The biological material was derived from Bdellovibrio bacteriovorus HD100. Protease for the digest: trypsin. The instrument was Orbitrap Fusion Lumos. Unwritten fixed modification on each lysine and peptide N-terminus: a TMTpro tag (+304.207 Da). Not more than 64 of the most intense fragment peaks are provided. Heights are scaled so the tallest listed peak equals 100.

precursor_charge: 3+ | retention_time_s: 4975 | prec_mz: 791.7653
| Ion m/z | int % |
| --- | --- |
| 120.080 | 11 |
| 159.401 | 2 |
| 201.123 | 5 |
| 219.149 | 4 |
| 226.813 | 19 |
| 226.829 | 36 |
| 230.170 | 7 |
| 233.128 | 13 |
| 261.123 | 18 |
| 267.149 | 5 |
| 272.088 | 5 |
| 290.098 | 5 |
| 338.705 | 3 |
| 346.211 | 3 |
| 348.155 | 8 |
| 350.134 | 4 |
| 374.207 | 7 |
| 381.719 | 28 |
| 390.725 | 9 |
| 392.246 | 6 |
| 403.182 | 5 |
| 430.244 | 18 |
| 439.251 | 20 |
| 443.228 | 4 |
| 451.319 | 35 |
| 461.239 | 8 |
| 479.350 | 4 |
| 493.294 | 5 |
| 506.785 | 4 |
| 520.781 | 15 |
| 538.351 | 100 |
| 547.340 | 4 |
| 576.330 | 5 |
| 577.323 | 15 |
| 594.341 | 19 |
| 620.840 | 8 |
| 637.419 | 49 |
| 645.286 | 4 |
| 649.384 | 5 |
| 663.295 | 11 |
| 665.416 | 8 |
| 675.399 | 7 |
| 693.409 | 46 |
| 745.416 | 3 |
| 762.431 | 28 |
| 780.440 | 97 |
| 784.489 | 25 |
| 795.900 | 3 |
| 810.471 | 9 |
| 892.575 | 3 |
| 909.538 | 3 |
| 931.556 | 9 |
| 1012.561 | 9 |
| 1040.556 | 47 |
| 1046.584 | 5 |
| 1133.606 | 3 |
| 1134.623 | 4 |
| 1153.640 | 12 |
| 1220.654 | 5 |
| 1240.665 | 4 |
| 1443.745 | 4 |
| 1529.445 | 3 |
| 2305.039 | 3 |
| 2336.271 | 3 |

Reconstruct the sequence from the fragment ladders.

Neutral precursor mass: 2372.274 Da, from m/z 791.7653 at charge 3+.

For the y series, read from the C-terminus and start from water plus a proton (19.018):
y1 451.319: +432.301 = K(+304.21)
y2 538.351: +87.032 = S
y3 637.419: +99.068 = V
y4 784.489: +147.070 = F
y5 931.556: +147.067 = F
y6 1046.584: +115.028 = D
y7 1133.606: +87.022 = S
y8 1220.654: +87.048 = S
Gap from the last y ion to MH+: 1152.63 = an unresolved gap

b series from the N-terminal end, starting value H+ (1.007):
b1 392.246: +391.239 = S with the terminal +304.21
b2 493.294: +101.048 = T
b3 594.341: +101.047 = T
b4 693.409: +99.068 = V
b5 780.440: +87.031 = S
b7 1040.556: +260.116 = a gap consistent with L/I + M(+15.99), or P + Y
b8 1153.640: +113.084 = L/I
b9 1240.665: +87.025 = S

Putting the steps together: STTVS[260.116 Da]LSSDFFVSK. This is not a full sequence. L = Leu or Ile.

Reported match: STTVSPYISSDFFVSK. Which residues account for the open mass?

260.116 Da is PY, whose residues add up to 260.116.
The whole peptide comes to 2372.276 Da, against 2372.274 measured.

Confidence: 99%
Assignments: 120.080 imm F, 201.123 TV internal, 233.128 PY-CO internal, 261.123 PY internal, 272.088 SSD-H2O internal, 290.098 SSD internal, 348.155 SPY internal, 350.134 SDF internal, 374.207 PYI internal, 392.246 b1, 403.182 ISSD internal, 451.319 y1, 461.239 SPYI internal, 493.294 b2, 538.351 y2, 576.330 b3-H2O, 594.341 b3, 637.419 y3, 663.295 PYISSD internal, 665.416 a4, 675.399 b4-H2O, 693.409 b4, 762.431 b5-H2O, 780.440 b5, 784.489 y4, 931.556 y5, 1012.561 a7, 1040.556 b7, 1046.584 y6, 1133.606 y7, 1153.640 b8, 1220.654 y8, 1240.665 b9